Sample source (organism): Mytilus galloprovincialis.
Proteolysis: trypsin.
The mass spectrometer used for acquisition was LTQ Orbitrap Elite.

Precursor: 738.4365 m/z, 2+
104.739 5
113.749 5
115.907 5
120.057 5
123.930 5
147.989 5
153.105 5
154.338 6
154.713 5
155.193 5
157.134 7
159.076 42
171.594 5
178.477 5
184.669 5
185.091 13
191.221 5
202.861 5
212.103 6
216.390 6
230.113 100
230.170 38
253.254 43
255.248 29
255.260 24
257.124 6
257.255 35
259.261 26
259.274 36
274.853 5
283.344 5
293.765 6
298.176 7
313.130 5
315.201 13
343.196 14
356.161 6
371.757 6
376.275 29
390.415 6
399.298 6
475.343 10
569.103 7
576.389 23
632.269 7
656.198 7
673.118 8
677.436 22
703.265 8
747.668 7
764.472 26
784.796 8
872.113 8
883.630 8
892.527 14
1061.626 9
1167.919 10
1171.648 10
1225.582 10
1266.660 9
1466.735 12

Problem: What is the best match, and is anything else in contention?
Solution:
1. SAALIQQSTTVK[+229.1629], near certain, 99%

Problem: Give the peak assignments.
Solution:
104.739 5 ?
113.749 5 ?
115.907 5 ?
120.057 5 ?
123.930 5 ?
147.989 5 ?
153.105 5 ?
154.338 6 ?
154.713 5 ?
155.193 5 ?
157.134 7 ?
159.076 42 b2
171.594 5 ?
178.477 5 ?
184.669 5 ?
185.091 13 ?
191.221 5 ?
202.861 5 ?
212.103 6 b3-H2O
216.390 6 ?
230.113 100 b3
230.170 38 cleaved tag
253.254 43 ?
255.248 29 ?
255.260 24 ?
257.124 6 ?
257.255 35 ?
259.261 26 ?
259.274 36 ?
274.853 5 ?
283.344 5 ?
293.765 6 ?
298.176 7 ?
313.130 5 ?
315.201 13 a4
343.196 14 b4
356.161 6 ?
371.757 6 ?
376.275 29 y1
390.415 6 ?
399.298 6 ?
475.343 10 y2
569.103 7 ?
576.389 23 y3
632.269 7 ?
656.198 7 ?
673.118 8 ?
677.436 22 y4
703.265 8 ?
747.668 7 ?
764.472 26 y5
784.796 8 ?
872.113 8 ?
883.630 8 ?
892.527 14 y6
1061.626 9 ?
1167.919 10 ?
1171.648 10 ?
1225.582 10 ?
1266.660 9 ?
1466.735 12 ?